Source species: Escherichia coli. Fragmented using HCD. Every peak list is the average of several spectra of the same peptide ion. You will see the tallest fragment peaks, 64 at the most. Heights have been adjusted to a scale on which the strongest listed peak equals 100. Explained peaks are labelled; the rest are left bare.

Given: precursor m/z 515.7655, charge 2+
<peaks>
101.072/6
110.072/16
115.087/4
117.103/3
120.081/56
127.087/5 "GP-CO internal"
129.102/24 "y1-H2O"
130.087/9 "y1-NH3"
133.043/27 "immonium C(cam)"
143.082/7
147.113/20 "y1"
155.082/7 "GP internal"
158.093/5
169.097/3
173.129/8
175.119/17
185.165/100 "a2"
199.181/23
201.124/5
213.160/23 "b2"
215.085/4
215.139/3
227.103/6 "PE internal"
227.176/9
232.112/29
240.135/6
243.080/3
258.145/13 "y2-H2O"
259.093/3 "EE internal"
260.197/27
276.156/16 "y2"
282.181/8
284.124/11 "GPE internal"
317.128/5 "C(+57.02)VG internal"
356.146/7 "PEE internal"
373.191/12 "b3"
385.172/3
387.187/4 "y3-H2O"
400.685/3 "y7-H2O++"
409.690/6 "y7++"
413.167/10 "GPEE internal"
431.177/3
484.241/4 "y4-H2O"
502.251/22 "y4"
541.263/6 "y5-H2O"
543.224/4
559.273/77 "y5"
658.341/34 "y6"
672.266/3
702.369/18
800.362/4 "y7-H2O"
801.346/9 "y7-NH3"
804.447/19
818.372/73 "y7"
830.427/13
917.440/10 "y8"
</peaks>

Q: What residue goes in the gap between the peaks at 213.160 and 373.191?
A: That is a gap of 160.031, so it matches cysteine (C) with carbamidomethylation (residue mass 160.031).

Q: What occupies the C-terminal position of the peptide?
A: K = lysine.

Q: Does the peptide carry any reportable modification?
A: Yes. Reportable: carbamidomethylation on C3.

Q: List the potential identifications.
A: {"LVC(+57.02)VGPEEK": "firm"}

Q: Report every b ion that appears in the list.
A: b2 and b3.